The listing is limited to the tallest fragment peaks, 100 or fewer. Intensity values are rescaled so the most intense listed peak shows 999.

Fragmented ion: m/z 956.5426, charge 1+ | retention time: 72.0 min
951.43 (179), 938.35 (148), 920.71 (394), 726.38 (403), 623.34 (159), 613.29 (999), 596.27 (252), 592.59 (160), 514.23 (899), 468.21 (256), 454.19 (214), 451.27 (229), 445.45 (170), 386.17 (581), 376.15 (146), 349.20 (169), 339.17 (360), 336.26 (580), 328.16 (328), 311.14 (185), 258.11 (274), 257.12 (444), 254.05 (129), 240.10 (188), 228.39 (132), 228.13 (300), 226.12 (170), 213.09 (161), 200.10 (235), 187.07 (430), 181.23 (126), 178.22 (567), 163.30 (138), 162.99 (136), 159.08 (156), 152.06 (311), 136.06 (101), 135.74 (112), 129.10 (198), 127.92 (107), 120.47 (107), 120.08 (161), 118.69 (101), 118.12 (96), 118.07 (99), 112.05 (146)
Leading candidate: DAAQQVILV [99%]
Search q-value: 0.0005
Organism: Homo sapiens
Measured neutral mass: 955.535 Da
Residues whose order the peaks leave open: D1-A2, L8-V9
Labelled peaks:
613.29  b6+
514.23  b5+
386.17  b4+
187.07  b2+
726.38  b7+
328.16  int. AQQ
258.11  b3+
596.27  b6-NH3+
159.08  a2+

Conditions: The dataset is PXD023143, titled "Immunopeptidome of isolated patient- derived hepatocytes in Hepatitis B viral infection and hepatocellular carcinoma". Species: Homo sapiens. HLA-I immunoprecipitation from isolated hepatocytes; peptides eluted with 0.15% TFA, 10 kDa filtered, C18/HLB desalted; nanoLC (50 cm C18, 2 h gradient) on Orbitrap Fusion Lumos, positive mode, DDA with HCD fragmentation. Experimental condition: extract: HLA-I bound peptides (immunoprecipitation). These peptides were analyzed without prior protease digestion. Instrument and fragmentation method: Orbitrap Fusion Lumos, HCD.